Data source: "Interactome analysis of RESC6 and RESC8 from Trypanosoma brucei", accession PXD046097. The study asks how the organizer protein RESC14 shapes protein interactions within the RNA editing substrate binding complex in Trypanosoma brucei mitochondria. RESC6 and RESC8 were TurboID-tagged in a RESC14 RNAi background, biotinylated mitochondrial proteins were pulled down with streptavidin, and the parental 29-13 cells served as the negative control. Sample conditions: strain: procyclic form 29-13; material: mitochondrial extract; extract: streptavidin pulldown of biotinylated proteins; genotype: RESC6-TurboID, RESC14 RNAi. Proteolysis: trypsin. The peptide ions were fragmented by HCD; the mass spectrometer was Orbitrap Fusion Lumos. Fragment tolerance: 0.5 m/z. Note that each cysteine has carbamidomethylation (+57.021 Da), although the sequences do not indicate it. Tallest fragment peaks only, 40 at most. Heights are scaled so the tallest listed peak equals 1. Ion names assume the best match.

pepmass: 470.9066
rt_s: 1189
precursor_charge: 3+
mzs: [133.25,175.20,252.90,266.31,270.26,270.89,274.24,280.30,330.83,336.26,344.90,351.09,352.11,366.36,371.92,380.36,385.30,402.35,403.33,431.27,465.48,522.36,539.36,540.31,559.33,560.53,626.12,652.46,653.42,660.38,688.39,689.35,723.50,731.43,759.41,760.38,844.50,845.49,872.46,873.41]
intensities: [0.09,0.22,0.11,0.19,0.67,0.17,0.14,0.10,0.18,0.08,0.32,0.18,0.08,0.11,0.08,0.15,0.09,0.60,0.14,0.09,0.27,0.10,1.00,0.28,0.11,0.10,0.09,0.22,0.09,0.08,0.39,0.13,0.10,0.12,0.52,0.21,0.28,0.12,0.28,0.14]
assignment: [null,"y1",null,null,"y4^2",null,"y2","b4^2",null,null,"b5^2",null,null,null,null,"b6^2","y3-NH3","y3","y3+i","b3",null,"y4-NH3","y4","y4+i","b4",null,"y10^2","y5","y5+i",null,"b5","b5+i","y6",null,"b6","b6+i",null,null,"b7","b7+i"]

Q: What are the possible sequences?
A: CNRQEAIHQVR
Est. probability: 99%
Not ruled out: n/a